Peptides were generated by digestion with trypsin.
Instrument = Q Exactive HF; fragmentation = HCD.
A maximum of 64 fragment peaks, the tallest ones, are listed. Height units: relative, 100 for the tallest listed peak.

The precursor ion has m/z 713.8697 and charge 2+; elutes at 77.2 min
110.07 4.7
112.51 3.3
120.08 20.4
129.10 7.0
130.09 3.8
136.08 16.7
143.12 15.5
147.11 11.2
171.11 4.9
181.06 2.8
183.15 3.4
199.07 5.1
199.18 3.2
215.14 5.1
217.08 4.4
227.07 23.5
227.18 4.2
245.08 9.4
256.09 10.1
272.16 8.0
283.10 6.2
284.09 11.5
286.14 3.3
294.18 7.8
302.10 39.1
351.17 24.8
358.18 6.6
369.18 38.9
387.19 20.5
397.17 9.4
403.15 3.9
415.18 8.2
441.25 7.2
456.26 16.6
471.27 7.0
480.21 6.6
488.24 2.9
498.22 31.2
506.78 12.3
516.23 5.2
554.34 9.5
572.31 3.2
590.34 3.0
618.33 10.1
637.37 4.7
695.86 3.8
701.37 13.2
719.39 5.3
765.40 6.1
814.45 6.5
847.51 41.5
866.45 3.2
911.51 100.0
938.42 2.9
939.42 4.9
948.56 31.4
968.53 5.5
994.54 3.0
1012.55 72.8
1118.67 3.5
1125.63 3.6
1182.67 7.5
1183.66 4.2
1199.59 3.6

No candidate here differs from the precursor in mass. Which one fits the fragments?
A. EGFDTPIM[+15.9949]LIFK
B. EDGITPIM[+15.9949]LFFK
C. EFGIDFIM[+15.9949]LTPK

EDGITPIM[+15.9949]LFFK, option B. Ion matches (b and y): 2 for A, 14 for B and 1 for C.

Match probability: 99%
Marked peaks:
120.08	Imm-F
129.10	y1-H2O
130.09	y1-NH3
143.12	int GI-CO
147.11	y1
171.11	int GI
215.14	int IT
217.08	a2
227.07	b2-H2O
245.08	b2
272.16	int GIT
284.09	b3-H2O
286.14	int DGI
294.18	y2
302.10	b3
358.18	int PIM[+15.9949]
387.19	a4
397.17	b4-H2O
415.18	b4
441.25	y3
456.26	y7(2+)
488.24	a5
498.22	b5-H2O
506.78	y8(2+)
516.23	b5
554.34	y4
618.33	int PIM[+15.9949]LF
637.37	y5-CH4SO
701.37	y5
765.40	int PIM[+15.9949]LFF
814.45	y6
847.51	y7-CH4SO
911.51	y7
948.56	y8-CH4SO
994.54	y8-H2O
1012.55	y8
1118.67	y10-CH4SO